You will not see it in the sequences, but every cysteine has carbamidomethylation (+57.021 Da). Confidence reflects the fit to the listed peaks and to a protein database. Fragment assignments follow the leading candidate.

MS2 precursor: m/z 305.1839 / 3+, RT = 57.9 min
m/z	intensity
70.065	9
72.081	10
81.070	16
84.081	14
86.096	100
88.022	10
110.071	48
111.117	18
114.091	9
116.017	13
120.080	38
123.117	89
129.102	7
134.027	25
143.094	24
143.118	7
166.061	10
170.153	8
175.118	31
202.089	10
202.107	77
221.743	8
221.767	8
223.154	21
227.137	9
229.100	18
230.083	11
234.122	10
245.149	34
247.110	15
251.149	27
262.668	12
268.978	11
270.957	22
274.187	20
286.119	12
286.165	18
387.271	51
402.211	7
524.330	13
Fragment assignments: 86.096 -> immonium L/I; 387.271 -> y3; 110.071 -> immonium H; 120.080 -> immonium F; 175.118 -> y1; 274.187 -> y2; 84.081 -> immonium K-NH3; 524.330 -> y4; 262.668 -> y4++; 72.081 -> immonium V
Candidate peptides: {"KNFHLVR": 0.95}
Formula: C42H68N14O9; Monoisotopic mass: 912.5294 Da; Precursor error: +0.5 ppm; Intensity explained: 37%; Cleavages seen: 4 of 6; From protein: Abnormal spindle-like microcephaly-associated protein (ASPM, Q8IZT6); Organism: Homo sapiens

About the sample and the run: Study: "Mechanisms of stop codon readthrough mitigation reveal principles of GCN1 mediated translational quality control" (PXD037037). The study covers Caenorhabditis elegans and Homo sapiens. enzyme=trypsin. Acquired on Q Exactive HF with HCD.